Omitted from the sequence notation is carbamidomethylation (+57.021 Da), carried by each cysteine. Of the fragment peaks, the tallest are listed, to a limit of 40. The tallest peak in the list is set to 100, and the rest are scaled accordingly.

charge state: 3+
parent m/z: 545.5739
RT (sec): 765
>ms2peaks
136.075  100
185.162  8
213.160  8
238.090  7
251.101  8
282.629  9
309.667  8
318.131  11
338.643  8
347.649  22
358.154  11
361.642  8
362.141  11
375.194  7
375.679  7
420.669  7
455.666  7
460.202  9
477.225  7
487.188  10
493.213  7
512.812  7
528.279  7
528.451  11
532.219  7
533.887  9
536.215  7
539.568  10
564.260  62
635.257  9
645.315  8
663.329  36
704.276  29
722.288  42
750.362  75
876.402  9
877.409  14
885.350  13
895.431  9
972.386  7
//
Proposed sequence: HYGYNSYSVSNSEK
Reliability: high
Precursor mass error: -0.6 ppm | Explained intensity: 70% | Bonds covered: 7 of 13 | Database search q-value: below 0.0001 | From protein: Cathepsin B (CTSB, P07858) | Residues: 224-237
Identified fragments: 136.075 immonium Y | 251.101 SY internal | 318.131 b5²⁺ | 358.154 b3 | 361.642 b6²⁺ | 375.679 y7²⁺ | 460.202 y4-NH3 | 477.225 y4 | 539.568 precursor-H2O³⁺ | 564.260 y5 | 635.257 b5 | 645.315 y6-H2O | 663.329 y6 | 704.276 b6-H2O | 722.288 b6 | 750.362 y7 | 885.350 b7 | 972.386 b8

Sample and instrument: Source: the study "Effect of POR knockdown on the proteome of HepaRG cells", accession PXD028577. Species of origin: Homo sapiens. Conditions of this sample: strain: HepaRG; material: differentiated HepaRG cells; genotype: vector control. Digestion: trypsin. The spectra were recorded on 6550 iFunnel Q-TOF LC/MS.